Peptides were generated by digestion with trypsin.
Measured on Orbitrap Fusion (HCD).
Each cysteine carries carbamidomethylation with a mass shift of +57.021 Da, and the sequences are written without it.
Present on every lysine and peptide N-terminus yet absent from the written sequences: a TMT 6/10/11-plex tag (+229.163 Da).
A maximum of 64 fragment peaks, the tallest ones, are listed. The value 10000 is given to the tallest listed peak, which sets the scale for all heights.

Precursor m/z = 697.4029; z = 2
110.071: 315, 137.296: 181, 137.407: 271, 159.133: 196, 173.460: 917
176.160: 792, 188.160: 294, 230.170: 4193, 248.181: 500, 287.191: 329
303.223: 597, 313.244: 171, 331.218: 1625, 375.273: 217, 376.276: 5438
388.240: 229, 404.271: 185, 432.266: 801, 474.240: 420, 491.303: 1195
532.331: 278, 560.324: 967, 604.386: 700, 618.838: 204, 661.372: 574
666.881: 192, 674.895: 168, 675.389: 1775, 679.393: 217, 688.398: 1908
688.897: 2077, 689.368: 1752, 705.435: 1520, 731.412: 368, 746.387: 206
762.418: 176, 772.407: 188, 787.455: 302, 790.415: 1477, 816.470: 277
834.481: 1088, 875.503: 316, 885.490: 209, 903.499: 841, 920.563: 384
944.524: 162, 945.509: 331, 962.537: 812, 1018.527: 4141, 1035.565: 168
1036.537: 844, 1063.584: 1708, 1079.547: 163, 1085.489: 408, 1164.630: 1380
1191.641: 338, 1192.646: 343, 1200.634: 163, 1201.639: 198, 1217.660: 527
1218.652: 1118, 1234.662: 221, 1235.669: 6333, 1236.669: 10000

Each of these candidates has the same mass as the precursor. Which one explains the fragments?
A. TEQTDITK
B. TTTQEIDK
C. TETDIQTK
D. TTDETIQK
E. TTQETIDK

Option E. The matched b and y ions number 6 for A, 11 for B, 4 for C, 6 for D and 14 for E.

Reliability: 99%
Ions assigned: 376.276: y1 +K; 491.303: y2 +D; 604.386: y3 +I; 705.435: y4 +T; 834.481: y5 +E; 962.537: y6 +Q; 1063.584: y7 +T; 331.218: b1 +T; 432.266: b2 +T; 560.324: b3 +Q; 689.368: b4 +E; 790.415: b5 +T; 903.499: b6 +I; 1018.527: b7 +D; 816.470: y5-18; 944.524: y6-18; 945.509: y6-17; 772.407: b5-18; 885.490: b6-18; 303.223: a1; 404.271: a2; 532.331: a3; 661.372: a4; 762.418: a5; 875.503: a6; 688.398: p-18^2; 230.170: cleaved tag; 688.897: p-18^2 iso1